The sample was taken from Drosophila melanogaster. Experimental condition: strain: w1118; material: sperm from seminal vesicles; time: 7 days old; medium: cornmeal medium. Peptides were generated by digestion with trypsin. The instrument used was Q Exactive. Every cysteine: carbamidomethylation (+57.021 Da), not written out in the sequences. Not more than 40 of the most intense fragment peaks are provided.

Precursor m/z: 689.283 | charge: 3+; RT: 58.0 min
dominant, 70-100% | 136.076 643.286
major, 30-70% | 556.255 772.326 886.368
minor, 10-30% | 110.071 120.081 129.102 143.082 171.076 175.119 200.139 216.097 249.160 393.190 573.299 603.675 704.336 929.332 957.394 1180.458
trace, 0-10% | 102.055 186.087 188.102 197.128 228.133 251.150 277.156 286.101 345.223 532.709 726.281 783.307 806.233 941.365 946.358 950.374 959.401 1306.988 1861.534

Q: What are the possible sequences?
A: NTEWHDYYANESYSMR (high)

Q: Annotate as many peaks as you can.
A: 102.055 Imm-E | 110.071 Imm-H | 136.076 Imm-Y | 175.119 y1 | 186.087 internal AN | 188.102 a2 | 216.097 b2 | 393.190 y3 | 556.255 y4 | 643.286 y5 | 772.326 y6 | 783.307 b6 | 886.368 y7 | 929.332 b7-NH3 | 946.358 b7 | 957.394 y8 | 1180.458 b9

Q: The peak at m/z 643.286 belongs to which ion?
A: m/z 643.286 is identified as y5, representing the last 5 residues (SYSMR), charge 1+.